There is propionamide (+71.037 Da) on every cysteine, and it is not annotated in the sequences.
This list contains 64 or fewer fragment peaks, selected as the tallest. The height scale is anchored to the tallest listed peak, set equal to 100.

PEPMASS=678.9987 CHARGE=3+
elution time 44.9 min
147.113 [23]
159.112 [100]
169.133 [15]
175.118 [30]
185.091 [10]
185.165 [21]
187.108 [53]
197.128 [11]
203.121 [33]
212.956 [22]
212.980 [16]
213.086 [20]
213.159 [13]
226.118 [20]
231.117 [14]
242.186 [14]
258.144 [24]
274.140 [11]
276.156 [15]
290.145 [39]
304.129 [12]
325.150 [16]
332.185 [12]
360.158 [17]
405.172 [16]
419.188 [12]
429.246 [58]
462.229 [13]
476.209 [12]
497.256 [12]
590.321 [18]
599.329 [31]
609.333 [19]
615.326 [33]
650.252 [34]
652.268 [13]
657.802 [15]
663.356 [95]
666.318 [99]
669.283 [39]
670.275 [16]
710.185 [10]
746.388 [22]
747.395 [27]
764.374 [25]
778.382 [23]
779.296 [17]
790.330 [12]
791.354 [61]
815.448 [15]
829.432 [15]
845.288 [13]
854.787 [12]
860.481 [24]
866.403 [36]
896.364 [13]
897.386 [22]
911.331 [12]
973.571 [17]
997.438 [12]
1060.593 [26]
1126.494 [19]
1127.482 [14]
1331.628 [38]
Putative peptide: SVSSFPVPQDNVDPHPGAGK
Probability correct: 90%
Also possible: none
Mods: none
Calculated monoisotopic mass: 2033.9807 Da
Precursor error: -3.1 ppm
Explained intensity: 40%
Backbone bonds with an ion: 8 of 19
Protein match: Autophagy related 16 like 1 (ATG16L1, E1BGS8)
Position in protein: 303-322
Taxon: Bos taurus
What each peak is: 147.113 -> y1 | 159.112 -> a2 | 187.108 -> b2 | 226.118 -> internal PGA | 258.144 -> y3-NH3 | 274.140 -> b3 | 332.185 -> y7^2 | 429.246 -> y5 | 657.802 -> y13-NH3^2 | 663.356 -> y7 | 666.318 -> y13^2 | 669.283 -> internal PQDNVD | 764.374 -> y15^2 | 778.382 -> y8 | 1331.628 -> y13

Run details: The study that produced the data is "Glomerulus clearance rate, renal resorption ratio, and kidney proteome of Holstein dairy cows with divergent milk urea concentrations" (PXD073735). Organism of origin: Bos taurus. Recorded for this sample: strain: German Holstein; material: kidney cortex and medulla; medium: total mixed ration, 15% crude protein. Proteolysis: trypsin. Mass spectrometer: Q Exactive HF.